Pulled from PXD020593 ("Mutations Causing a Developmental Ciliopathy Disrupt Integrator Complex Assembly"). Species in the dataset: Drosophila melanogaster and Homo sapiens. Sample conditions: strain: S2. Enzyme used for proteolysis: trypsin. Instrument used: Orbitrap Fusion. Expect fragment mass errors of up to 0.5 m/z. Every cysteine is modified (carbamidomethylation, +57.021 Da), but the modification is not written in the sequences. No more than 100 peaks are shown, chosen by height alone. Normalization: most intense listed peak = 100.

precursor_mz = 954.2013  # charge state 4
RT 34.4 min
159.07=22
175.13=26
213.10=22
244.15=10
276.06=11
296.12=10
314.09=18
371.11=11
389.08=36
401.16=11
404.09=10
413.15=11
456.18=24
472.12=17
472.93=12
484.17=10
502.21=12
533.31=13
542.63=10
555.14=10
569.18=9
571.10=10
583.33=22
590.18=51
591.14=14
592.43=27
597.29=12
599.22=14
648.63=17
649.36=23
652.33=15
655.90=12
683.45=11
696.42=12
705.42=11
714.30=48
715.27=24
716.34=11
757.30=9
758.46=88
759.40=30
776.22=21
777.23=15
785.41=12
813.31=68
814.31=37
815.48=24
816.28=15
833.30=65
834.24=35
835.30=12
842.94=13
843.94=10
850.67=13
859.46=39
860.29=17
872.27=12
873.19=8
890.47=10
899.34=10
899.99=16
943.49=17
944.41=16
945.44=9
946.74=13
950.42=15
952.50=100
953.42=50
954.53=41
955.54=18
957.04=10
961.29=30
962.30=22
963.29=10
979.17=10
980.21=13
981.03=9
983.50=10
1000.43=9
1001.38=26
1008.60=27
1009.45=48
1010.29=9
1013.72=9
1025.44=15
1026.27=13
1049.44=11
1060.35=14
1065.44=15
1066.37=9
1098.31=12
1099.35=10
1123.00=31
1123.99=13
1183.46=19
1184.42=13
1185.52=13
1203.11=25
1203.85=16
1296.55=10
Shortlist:
1) LMRPTDVPDTGLLCDLLWSDPDKDVQGWGENDR - 70%
2) IMRPTDVPDTGLLCDLLWSDPDKDVQGWGENDR - 25%
I/L variants: identical fragment masses.
Measured neutral mass: 3812.776 Da
Peak labels for the first candidate: 159.07 imm(W) | 175.13 y1 | 389.08 y6++ | 401.16 b3 | 404.09 y3 | 533.31 y4 | 590.18 y5 | 591.14 y5 13C | 592.43 b11++ | 599.22 b5 | 705.42 b13++ | 714.30 b6 | 715.27 b6 13C | 758.46 y13++ | 776.22 y6 | 785.41 b14++ or a7 | 813.31 b7 | 814.31 b7 13C | 833.30 y7 | 834.24 y7 13C | 842.94 b15++ | 859.46 y15++ | 899.34 b16++ | 961.29 y8 | 962.30 y8 13C | 1009.45 y17++ | 1025.44 b9 | 1049.44 b18++ | 1060.35 y9 | 1065.44 y18++ | 1123.00 y19++ | 1183.46 b11 | 1184.42 b11 13C | 1203.11 y20++ | 1296.55 b12